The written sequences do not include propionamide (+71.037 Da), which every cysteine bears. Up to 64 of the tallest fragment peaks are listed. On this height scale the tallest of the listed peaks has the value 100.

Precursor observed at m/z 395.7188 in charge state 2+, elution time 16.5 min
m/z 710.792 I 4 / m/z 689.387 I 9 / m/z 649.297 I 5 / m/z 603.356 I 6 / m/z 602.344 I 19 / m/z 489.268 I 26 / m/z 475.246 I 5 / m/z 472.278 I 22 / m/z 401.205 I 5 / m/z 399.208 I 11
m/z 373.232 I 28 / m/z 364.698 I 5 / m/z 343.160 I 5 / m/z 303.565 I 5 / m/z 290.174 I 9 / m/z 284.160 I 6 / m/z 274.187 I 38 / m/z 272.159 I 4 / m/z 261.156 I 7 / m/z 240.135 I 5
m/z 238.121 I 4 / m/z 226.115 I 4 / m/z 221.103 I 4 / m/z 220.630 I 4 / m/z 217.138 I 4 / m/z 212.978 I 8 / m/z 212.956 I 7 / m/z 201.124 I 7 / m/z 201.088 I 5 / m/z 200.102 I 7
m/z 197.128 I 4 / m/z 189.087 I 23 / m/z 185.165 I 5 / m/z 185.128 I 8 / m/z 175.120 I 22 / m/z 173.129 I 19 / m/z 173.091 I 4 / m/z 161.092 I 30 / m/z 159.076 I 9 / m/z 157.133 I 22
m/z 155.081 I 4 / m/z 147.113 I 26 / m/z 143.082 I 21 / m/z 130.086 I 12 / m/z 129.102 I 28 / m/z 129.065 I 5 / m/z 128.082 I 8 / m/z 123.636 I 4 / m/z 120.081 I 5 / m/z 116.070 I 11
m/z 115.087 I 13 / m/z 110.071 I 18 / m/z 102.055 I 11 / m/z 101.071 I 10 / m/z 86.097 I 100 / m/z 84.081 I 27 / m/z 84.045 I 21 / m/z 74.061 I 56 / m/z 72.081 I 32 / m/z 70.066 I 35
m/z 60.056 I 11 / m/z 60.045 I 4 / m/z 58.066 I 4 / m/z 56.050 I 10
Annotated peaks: {"60.045": "Imm-S", "74.061": "a1", "84.081": "Imm-K-NH3", "86.097": "Imm-L/I", "129.102": "y1-H2O", "130.086": "y1-NH3", "147.113": "y1", "161.092": "a2", "189.087": "b2", "261.156": "y2", "284.160": "b3-H2O", "343.160": "int(DIN)", "489.268": "y4", "602.344": "y5", "689.387": "y6"}
Plausible peptides:
1. TSLDINK 0.99
Mods: none
Molecular formula: C33H59N9O13
Calculated monoisotopic mass: 789.4232 Da
Precursor mass error: -0.2 ppm
Cleavages seen: 5 of 6
Precursor neutral mass: 789.423 Da
Order not fixed by the main ion series: D4-I5

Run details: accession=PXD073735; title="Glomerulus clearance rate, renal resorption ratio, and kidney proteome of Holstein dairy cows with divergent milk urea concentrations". Organism of origin: Bos taurus. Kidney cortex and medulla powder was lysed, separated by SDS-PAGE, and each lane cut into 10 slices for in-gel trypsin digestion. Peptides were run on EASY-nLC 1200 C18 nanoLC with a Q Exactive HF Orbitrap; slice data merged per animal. Experimental condition: strain: German Holstein; material: kidney cortex and medulla; medium: total mixed ration, 15% crude protein. Digestion was done with trypsin. These spectra were measured on Q Exactive HF.